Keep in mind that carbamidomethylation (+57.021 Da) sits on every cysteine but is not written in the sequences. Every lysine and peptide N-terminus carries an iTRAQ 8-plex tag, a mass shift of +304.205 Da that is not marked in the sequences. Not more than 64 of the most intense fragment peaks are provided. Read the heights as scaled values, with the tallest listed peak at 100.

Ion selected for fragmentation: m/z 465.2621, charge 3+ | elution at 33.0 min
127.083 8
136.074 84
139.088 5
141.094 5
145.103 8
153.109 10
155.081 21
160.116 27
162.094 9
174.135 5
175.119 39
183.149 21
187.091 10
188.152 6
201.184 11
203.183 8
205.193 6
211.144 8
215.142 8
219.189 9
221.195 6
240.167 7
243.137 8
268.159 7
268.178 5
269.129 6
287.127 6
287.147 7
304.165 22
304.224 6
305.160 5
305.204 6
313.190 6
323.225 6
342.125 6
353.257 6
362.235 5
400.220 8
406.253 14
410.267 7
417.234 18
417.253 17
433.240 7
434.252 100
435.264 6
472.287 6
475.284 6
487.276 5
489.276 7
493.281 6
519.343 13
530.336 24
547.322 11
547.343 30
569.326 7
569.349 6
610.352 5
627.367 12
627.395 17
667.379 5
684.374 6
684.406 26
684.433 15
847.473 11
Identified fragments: immonium Y = 136.074, int(GP) = 155.081, y1 = 175.119, int(PI-CO) = 183.149, int(PI) = 211.144, int(LE-CO) = 215.142, int(LE) = 243.137, y2 = 304.165, y3-NH3 = 400.220, a1 = 406.253, y3 = 417.253, b1 = 434.252, a2 = 519.343, y4 = 530.336, b2 = 547.343, y5-NH3 = 610.352, y5 = 627.395, y6-NH3 = 667.379, y6 = 684.406, y7 = 847.473
Shortlist: {"EIYGPILER": "confident"}
PTMs: only the fixed ones | Formula: C57[13C]7H104N15[15N]O18 | Mass error: -19.7 ppm | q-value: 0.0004 | Protein match: Saccharopine dehydrogenase (NAD(+), L-glutamate-forming) (AASS, A0ABI7W0N0) | Residues: 975-983 | Taxon: Felis catus | Residues the ladder does not order: none

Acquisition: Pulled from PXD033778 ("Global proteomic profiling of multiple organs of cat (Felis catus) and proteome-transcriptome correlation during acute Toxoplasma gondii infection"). Species of origin: Felis catus. Experimental condition: time: 7 days post-infection. Cleaved with trypsin. Run on TripleTOF 5600.